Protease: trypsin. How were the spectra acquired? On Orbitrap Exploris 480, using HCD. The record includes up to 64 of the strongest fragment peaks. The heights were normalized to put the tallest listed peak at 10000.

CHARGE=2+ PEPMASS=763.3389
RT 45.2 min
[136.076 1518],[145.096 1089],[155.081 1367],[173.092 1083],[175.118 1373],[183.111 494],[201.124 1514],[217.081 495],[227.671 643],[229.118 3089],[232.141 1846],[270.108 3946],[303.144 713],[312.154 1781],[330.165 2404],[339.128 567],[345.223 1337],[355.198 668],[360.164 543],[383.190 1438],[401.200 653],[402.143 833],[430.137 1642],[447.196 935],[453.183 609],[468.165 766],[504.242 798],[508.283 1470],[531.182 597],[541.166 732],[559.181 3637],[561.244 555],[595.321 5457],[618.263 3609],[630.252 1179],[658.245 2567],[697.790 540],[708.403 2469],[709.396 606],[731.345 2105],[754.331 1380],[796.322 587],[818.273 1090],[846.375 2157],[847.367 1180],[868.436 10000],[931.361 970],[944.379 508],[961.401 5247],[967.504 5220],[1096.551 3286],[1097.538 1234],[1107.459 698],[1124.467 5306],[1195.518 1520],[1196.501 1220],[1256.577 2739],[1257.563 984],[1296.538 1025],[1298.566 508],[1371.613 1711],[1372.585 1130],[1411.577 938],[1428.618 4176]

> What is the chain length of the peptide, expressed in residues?
13 residues in total.

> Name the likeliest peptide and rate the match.
PGDC(+57.02)EVC(+57.02)ISYLGR, probability 99%

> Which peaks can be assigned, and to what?
m/z 175.12: y1
m/z 232.14: y2
m/z 345.22: y3
m/z 508.28: y4
m/z 595.32: y5
m/z 708.40: y6
m/z 868.44: y7
m/z 967.50: y8
m/z 1096.55: y9
m/z 1256.58: y10
m/z 1371.61: y11
m/z 1428.62: y12
m/z 155.08: b2
m/z 270.11: b3
m/z 430.14: b4
m/z 559.18: b5
m/z 658.25: b6
m/z 818.27: b7
m/z 931.36: b8
m/z 1411.58: y12-NH3
m/z 541.17: b5-H2O
m/z 402.14: a4
m/z 531.18: a5
m/z 630.25: a6
m/z 754.33: p-H2O 2+
m/z 183.11: int. IS-H2O
m/z 201.12: int. IS
m/z 229.12: int. EV
m/z 136.08: immonium Y